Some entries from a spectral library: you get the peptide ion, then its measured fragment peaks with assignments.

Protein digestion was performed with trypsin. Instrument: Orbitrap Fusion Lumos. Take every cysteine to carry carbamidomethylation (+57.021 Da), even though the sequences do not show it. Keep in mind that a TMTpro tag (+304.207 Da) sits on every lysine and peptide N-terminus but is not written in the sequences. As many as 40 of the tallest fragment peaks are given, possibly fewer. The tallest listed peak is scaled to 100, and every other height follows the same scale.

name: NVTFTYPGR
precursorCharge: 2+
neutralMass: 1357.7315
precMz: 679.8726
mass_to_charge: [1197.600, 1203.618, 1201.608, 312.166, 867.489, 329.193, 226.826, 762.405, 419.257, 841.417, 1180.580, 849.475, 451.320, 175.119, 619.373, 518.325, 1129.575, 766.442, 492.255, 940.485, 1186.591, 1225.596, 1232.610, 657.860, 740.371, 1126.560, 671.360, 593.304, 1030.552, 230.169, 875.496, 1159.592, 1153.578, 1054.527, 475.230, 1196.599, 648.365, 670.865, 1050.574, 1012.540]
RelativeIntensity: [100, 78, 47, 28, 19, 17, 17, 15, 15, 13, 12, 11, 11, 11, 11, 10, 10, 10, 9, 8, 8, 8, 8, 8, 8, 7, 6, 6, 6, 6, 6, 6, 5, 5, 5, 5, 5, 5, 5, 5]
assignment: [null, null, null, "y3-NH3", "b5", "y3", null, null, "b1", "y7", null, "b5-H2O", null, "y1", "b3", "b2", null, "b4", "y4", "y8", null, null, null, null, "y6", null, "precursor-NH3++", "y5", "b6", null, null, null, null, null, "y4-NH3", null, null, "precursor-H2O++", null, "b6-H2O"]
P(correct): 99%

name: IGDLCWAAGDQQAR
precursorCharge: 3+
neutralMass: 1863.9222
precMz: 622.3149
mass_to_charge: [590.346, 745.357, 159.091, 863.461, 674.320, 703.431, 816.394, 502.272, 772.452, 1002.473, 835.466, 418.298, 226.824, 991.519, 617.299, 175.119, 479.769, 371.215, 319.122, 374.214, 452.746, 485.245, 438.748, 475.319, 920.480, 352.219, 675.434, 386.730, 246.156, 258.123, 589.343, 347.117, 571.315, 862.456, 728.332, 286.161, 227.102, 720.460, 305.214, 741.422]
RelativeIntensity: [100, 85, 82, 80, 68, 60, 60, 44, 39, 26, 17, 16, 15, 11, 10, 9, 8, 8, 6, 5, 5, 5, 5, 5, 5, 5, 5, 4, 4, 4, 4, 4, 4, 4, 4, 4, 4, 3, 3, 3]
assignment: ["b3", "y7", "imm(W)", "b5", "y6", "b4", "y8", "y4", null, "y9", "a5", "b1", null, null, "y5", "y1", null, null, "int CW-CO", "y3", null, "y4-NH3", null, "b2", null, null, "a4", null, "y2", "int WA", null, "int CW", null, null, "y7-NH3", null, null, null, "tag ion", null]
P(correct): 99%